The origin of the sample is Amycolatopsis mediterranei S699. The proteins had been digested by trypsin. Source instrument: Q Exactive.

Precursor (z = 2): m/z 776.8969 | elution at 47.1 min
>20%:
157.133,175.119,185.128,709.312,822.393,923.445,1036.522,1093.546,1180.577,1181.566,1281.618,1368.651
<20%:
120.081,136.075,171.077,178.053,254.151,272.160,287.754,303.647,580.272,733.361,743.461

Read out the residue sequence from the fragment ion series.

The 2+ precursor at m/z 776.8969 corresponds to a neutral mass of 1551.779 Da.

For the y series, read from the C-terminus and start from water plus a proton (19.018):
y1 175.119: +156.101 = R
y? 580.272: +405.153 = an unread stretch
y? 709.312: +129.040 = E
y? 822.393: +113.081 = L/I
y? 923.445: +101.052 = T
y? 1036.522: +113.077 = L/I
y? 1093.546: +57.024 = G
y? 1180.577: +87.031 = S
y? 1281.618: +101.041 = T
y? 1368.651: +87.033 = S
Step from the final y ion to the whole peptide (MH+): 184.14 = a mass that would fit A + L/I

Stepping through the b ions from the N-terminus, beginning from a proton (1.007):
b2 185.128: +184.121 = a mass that would fit A + L/I
b3 272.160: +87.032 = S

That gives (184.121 Da)STSGLTLE(405.153 Da)R; these steps do not settle the rest. I and L are not distinguished.

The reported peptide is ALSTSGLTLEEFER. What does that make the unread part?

The gap of 184.121 is AL, calculated 184.121.
The gap of 405.153 is EFE, calculated 405.154.
Peptide mass: 1551.778 Da (calculated).

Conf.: 0.99
Interpreted peaks: 923.445 (y(7)); 157.133 (a(2)); 185.128 (b(2)); 1093.546 (y(9)); 1180.577 (y(10)); 175.119 (y(1)); 822.393 (y(6)); 709.312 (y(5)); 1368.651 (y(12)); 1281.618 (y(11)); 1036.522 (y(8)); 580.272 (y(4)); 254.151 (b(3)-H2O); 120.081 (immonium F); 272.160 (b(3))